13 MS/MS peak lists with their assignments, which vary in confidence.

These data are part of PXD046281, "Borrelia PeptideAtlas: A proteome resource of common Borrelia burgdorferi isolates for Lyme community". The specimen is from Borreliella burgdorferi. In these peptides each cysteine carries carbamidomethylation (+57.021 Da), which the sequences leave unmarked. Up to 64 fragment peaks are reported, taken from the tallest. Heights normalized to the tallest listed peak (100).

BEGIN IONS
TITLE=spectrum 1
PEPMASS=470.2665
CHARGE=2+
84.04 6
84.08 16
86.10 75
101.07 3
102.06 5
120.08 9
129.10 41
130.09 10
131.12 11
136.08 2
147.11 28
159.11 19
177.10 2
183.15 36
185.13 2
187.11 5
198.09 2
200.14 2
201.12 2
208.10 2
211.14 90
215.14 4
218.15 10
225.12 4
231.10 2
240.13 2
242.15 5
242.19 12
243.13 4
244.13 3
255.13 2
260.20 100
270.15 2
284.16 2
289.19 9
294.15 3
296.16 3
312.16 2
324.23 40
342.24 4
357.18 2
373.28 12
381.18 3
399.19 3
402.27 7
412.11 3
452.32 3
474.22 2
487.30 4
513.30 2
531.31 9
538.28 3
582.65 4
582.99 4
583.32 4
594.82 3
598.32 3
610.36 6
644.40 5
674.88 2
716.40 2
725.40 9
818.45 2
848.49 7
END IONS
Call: KEKT[+79.9663]LLK
Chance of being right: 0.98
Other possibilities: nothing close
Error: -1.8 ppm | Precursor neutral mass: 938.518 Da | Residues whose order the peaks leave open: K1-T4
Fragment matches: 147.11 (y1 +K); 260.20 (y2 +L); 373.28 (y3 +L); 129.10 (y1-H2O); 130.09 (y1-NH3); 242.19 (y2-H2O); 240.13 (b2-H2O); 84.04 (imm(E-H2O)); 84.08 (imm(K-NH3)); 86.10 (imm(L/I)); 102.06 (imm(E))

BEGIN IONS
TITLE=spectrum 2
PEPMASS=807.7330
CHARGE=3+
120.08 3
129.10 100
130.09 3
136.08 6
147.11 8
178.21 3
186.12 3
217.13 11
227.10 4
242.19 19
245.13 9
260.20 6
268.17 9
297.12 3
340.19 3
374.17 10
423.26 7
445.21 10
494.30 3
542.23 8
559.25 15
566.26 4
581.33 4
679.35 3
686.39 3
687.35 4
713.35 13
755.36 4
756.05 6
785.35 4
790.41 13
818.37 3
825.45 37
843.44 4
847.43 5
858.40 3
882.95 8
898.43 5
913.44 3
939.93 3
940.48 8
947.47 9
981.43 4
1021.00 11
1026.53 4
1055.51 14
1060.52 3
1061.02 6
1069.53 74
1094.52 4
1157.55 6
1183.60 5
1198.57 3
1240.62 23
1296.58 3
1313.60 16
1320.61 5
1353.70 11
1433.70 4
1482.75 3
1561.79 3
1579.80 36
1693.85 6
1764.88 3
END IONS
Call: not identified
Precursor neutral mass: 2420.177 Da

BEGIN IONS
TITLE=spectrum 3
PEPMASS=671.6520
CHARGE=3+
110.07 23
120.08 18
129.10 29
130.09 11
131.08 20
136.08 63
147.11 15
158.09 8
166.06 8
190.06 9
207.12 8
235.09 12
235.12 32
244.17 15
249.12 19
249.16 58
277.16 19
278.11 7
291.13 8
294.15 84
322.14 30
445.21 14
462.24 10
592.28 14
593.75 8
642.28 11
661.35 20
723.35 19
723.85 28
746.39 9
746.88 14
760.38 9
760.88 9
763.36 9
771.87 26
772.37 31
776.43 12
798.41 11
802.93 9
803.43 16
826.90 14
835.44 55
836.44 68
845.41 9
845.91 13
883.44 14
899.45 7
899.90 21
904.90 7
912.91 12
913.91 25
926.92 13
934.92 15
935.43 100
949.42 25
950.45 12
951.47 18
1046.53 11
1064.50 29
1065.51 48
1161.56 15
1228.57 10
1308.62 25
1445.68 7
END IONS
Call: no peptide assigned
Precursor neutral mass: 2011.934 Da

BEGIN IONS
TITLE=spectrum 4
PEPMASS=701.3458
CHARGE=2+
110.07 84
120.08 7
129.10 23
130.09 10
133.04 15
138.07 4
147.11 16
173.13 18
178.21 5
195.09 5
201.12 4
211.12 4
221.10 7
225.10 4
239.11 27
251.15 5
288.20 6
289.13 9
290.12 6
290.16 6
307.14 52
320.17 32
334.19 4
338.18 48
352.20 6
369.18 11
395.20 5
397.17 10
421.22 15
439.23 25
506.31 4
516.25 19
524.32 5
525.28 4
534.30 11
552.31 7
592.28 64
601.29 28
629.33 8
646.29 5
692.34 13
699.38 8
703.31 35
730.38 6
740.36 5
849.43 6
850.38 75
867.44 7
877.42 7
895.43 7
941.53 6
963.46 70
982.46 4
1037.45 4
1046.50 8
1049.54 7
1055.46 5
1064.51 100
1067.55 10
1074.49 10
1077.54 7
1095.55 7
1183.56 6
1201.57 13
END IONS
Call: unidentified
Precursor neutral mass: 1400.677 Da

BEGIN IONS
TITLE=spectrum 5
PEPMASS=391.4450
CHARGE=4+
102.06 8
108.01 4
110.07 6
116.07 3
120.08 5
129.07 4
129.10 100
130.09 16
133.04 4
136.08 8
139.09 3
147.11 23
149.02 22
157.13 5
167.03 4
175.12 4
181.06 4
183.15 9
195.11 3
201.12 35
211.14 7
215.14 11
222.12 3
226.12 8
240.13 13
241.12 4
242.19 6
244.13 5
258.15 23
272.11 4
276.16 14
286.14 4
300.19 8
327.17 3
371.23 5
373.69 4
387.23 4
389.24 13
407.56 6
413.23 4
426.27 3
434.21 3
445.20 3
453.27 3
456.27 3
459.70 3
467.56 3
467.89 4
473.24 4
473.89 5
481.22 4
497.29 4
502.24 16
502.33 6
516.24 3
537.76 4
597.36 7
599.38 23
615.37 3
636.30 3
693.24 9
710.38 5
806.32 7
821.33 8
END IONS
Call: none found
Precursor neutral mass: 1561.751 Da

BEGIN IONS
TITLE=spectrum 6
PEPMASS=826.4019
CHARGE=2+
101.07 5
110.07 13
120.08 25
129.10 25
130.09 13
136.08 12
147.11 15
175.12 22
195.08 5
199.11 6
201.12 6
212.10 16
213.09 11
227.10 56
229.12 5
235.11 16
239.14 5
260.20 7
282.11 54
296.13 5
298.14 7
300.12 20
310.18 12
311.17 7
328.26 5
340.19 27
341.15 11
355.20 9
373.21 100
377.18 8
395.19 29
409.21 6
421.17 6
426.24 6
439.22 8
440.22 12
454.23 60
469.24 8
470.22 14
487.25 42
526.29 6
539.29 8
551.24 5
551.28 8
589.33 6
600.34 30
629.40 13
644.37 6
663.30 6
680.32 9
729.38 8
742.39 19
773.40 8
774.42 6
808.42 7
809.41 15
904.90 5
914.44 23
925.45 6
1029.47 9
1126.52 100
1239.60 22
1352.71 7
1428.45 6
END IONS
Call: no reliable match
Precursor neutral mass: 1650.789 Da

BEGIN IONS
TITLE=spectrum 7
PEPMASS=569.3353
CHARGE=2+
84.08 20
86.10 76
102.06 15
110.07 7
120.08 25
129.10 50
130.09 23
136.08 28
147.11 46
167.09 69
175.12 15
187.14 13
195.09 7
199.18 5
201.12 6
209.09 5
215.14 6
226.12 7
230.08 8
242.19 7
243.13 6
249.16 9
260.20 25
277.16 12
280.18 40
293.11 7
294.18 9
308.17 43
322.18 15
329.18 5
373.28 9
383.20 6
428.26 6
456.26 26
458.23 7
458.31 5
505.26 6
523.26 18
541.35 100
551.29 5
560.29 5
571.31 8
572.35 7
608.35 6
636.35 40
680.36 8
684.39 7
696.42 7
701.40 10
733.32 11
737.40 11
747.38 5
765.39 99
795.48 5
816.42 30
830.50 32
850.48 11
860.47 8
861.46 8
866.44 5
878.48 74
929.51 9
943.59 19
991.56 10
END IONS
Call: KLS[+79.9663]DIKLLK
Chance of being right: 0.98
Other possibilities: nothing close
Error: -0.8 ppm | Precursor neutral mass: 1136.656 Da | Residues whose order the peaks leave open: K1-L2, S3-K6
Fragment matches: 147.11 (y1 +K); 260.20 (y2 +L); 373.28 (y3 +L); 242.19 (b2 +KL); 765.39 (b6); 383.20 (b6(2+)); 878.48 (b7 +L); 991.56 (b8 +L); 129.10 (y1-H2O); 130.09 (y1-NH3); 747.38 (b6-H2O); 860.47 (b7-H2O); 861.46 (b7-NH3); 737.40 (a6); 850.48 (a7); 84.08 (imm(K-NH3)); 86.10 (imm(L/I))

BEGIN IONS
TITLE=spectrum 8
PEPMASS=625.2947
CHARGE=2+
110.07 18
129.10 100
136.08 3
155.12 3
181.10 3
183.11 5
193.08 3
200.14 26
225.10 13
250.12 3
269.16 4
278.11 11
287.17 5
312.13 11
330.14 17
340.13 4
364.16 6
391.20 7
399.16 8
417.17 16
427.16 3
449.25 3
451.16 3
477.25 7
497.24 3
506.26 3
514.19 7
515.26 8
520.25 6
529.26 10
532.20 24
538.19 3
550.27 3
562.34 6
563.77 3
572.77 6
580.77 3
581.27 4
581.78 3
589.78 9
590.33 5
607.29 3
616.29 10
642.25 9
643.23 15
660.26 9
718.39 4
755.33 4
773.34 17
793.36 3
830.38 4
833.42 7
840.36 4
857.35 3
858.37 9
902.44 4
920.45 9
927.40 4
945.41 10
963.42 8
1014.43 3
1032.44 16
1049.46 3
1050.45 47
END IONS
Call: unassigned
Precursor neutral mass: 1248.575 Da

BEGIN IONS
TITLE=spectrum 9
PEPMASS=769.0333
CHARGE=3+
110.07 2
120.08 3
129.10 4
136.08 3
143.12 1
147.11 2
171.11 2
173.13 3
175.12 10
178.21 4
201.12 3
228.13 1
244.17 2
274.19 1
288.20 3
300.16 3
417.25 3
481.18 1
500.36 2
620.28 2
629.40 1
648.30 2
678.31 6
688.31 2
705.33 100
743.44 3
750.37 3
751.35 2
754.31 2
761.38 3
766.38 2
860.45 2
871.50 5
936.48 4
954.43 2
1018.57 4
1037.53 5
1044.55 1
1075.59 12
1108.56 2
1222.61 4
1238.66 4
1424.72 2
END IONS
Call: unidentified
Precursor neutral mass: 2304.078 Da

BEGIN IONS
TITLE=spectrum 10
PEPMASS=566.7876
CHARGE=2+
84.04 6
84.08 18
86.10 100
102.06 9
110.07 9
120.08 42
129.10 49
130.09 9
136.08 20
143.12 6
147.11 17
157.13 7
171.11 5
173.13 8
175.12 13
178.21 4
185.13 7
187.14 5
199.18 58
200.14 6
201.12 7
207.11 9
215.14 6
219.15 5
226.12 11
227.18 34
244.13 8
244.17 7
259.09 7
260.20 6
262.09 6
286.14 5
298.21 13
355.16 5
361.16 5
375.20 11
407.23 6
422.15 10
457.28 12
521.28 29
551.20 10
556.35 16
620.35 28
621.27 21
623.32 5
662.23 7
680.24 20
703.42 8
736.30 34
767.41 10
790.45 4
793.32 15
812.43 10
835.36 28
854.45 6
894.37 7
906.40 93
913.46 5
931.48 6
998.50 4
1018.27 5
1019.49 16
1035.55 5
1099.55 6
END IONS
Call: LIIIS[+79.9663]NDHK
Chance of being right: 0.99
Other possibilities: nothing close
Error: -7.3 ppm | Precursor neutral mass: 1131.561 Da | Residues whose order the peaks leave open: N6-H8
Fragment matches: 147.11 (y1 +K); 680.24 (y5); 793.32 (y6 +I); 906.40 (y7 +I); 1019.49 (y8 +I); 227.18 (b2 +LI); 620.35 (b5 +IIS[+79.9663]); 129.10 (y1-H2O); 130.09 (y1-NH3); 662.23 (y5-H2O); 199.18 (a2); 84.08 (imm(K-NH3)); 86.10 (imm(L/I)); 110.07 (imm(H))

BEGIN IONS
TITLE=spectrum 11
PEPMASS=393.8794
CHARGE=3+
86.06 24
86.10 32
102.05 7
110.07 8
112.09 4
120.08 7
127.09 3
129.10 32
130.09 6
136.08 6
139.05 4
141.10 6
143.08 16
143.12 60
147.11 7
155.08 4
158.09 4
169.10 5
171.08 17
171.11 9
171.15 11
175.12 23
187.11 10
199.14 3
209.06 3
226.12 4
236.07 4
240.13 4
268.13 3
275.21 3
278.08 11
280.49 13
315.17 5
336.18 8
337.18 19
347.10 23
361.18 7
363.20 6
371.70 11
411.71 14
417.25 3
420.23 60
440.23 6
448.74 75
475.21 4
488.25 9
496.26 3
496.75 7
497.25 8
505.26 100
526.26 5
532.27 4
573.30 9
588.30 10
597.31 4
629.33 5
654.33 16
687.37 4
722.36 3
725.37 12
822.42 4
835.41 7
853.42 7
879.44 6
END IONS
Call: [+42.0106]-KSLRS[+79.9663]KPNK
Chance of being right: 0.45
Other possibilities: [+42.0106]-KS[+79.9663]LRSKPNK 0.45
Precursor neutral mass: 1178.616 Da
Fragment matches (best match): 147.11 (y1 +K); 505.26 (y8(2+)); 337.18 (y8(3+)); 171.11 (b1 +[+42.0106]-K); 86.06 (b1(2+)); 822.42 (b6); 411.71 (b6(2+)); 129.10 (y1-H2O); 130.09 (y1-NH3); 496.26 (y8-H2O(2+)); 496.75 (y8-NH3(2+)); 240.13 (b2-H2O); 143.12 (a1); 86.10 (imm(L/I)); 112.09 (imm(R-NH3)); 497.25 (y8-NH3(2+) isotope)

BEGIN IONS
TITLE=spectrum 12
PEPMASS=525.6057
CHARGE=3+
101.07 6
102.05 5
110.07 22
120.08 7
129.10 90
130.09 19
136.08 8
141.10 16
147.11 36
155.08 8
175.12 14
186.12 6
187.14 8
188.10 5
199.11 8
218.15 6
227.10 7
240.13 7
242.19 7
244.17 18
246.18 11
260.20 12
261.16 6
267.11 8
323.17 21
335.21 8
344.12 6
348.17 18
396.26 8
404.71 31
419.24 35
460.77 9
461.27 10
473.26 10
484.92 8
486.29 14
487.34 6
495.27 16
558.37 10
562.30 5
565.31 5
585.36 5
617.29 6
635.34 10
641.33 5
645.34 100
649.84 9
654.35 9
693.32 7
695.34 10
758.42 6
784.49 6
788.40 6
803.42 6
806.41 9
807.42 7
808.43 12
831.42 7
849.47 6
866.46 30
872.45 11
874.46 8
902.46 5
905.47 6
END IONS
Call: unknown
Precursor neutral mass: 1573.795 Da

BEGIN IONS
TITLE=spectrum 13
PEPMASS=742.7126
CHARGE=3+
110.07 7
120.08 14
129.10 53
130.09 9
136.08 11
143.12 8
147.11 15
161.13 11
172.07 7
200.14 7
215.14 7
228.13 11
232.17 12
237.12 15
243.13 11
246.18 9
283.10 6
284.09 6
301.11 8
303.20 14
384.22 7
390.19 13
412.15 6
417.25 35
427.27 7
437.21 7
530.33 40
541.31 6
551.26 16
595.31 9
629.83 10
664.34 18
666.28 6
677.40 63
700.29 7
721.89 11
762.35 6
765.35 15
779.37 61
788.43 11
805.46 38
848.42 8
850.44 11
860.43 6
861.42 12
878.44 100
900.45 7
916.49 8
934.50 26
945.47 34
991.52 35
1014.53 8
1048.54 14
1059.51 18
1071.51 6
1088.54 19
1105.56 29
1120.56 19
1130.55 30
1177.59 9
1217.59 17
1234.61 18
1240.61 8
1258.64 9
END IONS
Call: unknown
Precursor neutral mass: 2225.116 Da